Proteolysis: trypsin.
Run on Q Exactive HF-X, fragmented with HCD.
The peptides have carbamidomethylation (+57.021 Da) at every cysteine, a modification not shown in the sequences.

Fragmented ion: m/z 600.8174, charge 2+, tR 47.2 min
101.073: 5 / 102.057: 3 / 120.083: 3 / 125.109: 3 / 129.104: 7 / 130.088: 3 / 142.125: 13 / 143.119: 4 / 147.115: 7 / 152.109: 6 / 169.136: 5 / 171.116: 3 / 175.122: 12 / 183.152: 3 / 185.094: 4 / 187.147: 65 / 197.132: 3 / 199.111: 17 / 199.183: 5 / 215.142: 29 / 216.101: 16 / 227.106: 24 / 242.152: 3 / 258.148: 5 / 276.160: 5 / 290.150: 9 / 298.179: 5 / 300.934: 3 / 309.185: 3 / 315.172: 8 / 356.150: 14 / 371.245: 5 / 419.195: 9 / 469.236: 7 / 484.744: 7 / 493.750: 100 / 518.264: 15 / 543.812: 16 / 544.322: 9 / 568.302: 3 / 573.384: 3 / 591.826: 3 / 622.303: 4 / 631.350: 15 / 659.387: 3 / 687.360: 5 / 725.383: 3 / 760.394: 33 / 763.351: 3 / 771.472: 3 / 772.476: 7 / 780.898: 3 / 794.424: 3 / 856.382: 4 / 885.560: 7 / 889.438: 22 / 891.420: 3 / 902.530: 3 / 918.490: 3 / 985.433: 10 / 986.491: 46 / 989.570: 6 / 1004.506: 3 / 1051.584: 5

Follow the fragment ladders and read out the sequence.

The neutral mass calculated from the precursor m/z 600.8174 and charge 2+ is 1199.620 Da.

The y ladder begins at 19.018 (water plus a proton) and is read from the C-terminus:
y1 175.122: +156.104 = R
y2 290.150: +115.028 = D
y3 419.195: +129.045 = E
y4 518.264: +99.069 = V
y5 631.350: +113.086 = L/I
y6 760.394: +129.044 = E
y7 889.438: +129.044 = E
y8 986.491: +97.053 = P
End of the y ladder to MH+: 214.14 = perhaps L/I + T (order unknown)

Result: {214.14}PEELVEDR, incomplete where a mass is shown. L stands for leucine or isoleucine, which have the same mass.

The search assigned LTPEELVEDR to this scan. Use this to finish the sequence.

LT accounts for the 214.14 gap (calc. 214.132).
Total: 1199.603 Da calculated, 1199.620 Da from the precursor.

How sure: 99%
Peak identities: 102.057 [imm. E]; 171.116 [int(TP-CO)]; 175.122 [y1]; 187.147 [a2]; 197.132 [b2-H2O]; 199.111 [int(TP)]; 215.142 [b2]; 227.106 [int(PE)]; 290.150 [y2]; 356.150 [int(PEE)]; 419.195 [y3]; 469.236 [int(PEEL)]; 484.744 [y8-H2O++]; 493.750 [y8++]; 518.264 [y4]; 568.302 [int(PEELV)]; 631.350 [y5]; 760.394 [y6]; 889.438 [y7]; 986.491 [y8]